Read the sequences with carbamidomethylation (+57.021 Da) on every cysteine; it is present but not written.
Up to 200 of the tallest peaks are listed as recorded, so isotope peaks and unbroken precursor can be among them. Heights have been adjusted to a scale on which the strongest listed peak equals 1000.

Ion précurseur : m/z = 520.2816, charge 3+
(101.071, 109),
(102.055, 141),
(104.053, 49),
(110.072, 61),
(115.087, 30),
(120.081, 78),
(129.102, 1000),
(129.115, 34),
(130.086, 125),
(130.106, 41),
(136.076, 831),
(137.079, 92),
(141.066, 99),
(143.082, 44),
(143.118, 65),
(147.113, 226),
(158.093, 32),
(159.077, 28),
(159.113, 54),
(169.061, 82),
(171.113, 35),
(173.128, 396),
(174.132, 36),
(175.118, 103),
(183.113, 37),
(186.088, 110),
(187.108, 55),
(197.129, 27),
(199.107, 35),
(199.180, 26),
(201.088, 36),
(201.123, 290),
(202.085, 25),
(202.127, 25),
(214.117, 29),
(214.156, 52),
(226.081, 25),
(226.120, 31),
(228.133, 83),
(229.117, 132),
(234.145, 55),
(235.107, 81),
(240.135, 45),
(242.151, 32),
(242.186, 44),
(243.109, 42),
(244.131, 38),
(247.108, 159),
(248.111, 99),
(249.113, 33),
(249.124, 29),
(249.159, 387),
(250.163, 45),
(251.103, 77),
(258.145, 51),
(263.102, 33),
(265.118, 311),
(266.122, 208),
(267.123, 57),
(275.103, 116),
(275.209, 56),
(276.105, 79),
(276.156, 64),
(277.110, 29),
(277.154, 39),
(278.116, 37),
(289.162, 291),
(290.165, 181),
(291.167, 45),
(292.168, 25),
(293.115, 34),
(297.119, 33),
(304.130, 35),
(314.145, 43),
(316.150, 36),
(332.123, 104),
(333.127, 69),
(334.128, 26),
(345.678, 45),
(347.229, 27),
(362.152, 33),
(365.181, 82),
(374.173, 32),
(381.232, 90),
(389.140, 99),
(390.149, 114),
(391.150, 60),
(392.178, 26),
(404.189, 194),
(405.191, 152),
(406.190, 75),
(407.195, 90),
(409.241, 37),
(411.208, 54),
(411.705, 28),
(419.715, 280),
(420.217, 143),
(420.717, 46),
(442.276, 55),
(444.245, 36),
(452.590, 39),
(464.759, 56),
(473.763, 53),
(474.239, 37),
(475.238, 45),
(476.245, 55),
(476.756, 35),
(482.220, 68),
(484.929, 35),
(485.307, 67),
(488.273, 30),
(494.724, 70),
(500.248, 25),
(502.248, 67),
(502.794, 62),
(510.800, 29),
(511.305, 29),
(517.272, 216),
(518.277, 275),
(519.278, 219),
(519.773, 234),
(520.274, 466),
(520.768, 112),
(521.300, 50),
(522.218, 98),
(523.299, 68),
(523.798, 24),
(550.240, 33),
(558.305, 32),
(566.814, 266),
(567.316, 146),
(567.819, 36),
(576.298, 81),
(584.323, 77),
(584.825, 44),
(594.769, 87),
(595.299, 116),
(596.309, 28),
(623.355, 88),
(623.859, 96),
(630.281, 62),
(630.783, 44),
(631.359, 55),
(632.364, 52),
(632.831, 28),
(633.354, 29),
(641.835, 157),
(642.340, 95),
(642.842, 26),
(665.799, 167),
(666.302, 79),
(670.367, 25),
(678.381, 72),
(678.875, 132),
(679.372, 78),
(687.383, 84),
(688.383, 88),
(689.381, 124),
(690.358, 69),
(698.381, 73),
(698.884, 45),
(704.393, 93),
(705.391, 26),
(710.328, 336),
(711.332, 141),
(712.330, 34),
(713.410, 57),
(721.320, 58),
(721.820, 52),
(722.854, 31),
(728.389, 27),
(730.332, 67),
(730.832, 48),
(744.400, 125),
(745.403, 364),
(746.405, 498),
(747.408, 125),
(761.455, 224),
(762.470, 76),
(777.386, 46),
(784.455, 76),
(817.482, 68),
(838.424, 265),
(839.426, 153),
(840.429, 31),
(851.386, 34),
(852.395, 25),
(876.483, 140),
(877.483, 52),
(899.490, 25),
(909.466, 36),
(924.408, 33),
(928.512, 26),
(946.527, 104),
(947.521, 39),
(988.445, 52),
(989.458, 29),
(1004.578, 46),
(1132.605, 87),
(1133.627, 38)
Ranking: {"ANQISVEIKNDLSK": "90%"}
Modifications: none | Calculated mass: 1557.8362 Da | Bond coverage: 12 of 13 | Observed mass: 1557.823 Da | Stretches of unproven order: N10-D11
Matched peaks: Q immonium at 101.071 | E immonium at 102.055 | y1-H2O at 129.102 | y1-NH3 at 130.086 | y1-H2O 13C at 130.106 | y1 at 147.113 | a2 at 158.093 | b2-NH3 at 169.061 | b2 at 186.088 | y2 at 234.145 | b3-NH3 at 297.119 | b3 at 314.145 | y3 at 347.229 | y7^2 at 409.241 | y4-H2O at 444.245 | y8-H2O^2 at 464.759 | y8^2 at 473.763 | y9^2 at 523.299 | y9^2 13C at 523.798 | y10-NH3^2 at 558.305 | y10^2 at 566.814 | y10^2 13C at 567.316 | y10^2 13C2 at 567.819 | y5 at 576.298 | b6-NH3 at 596.309 | y11^2 at 623.355 | y11^2 13C at 623.859 | y12-H2O^2 at 678.381 | y12-NH3^2 at 678.875 | y12-NH3^2 13C at 679.372 | y12^2 at 687.383 | y6 at 704.393 | y6 13C at 705.391 | y13^2 at 744.400 | y7 at 817.482 | b8-NH3 at 838.424 | b8-NH3 13C at 839.426 | b8-NH3 13C2 at 840.429 | y8-H2O at 928.512 | y8 at 946.527
Likely co-fragmented peptide: YIDYKDPEFLKK (3+, m/z 520.28): y2 at 275.209 | b2 at 277.154 | b3 at 392.178 | y6 at 761.455 | y7 at 876.483 | y8 at 1004.578

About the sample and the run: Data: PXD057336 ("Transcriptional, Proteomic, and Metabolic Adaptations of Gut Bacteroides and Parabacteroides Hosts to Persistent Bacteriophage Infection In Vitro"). The proteins underwent trypsin digestion. Measured on Orbitrap Exploris 480 (HCD).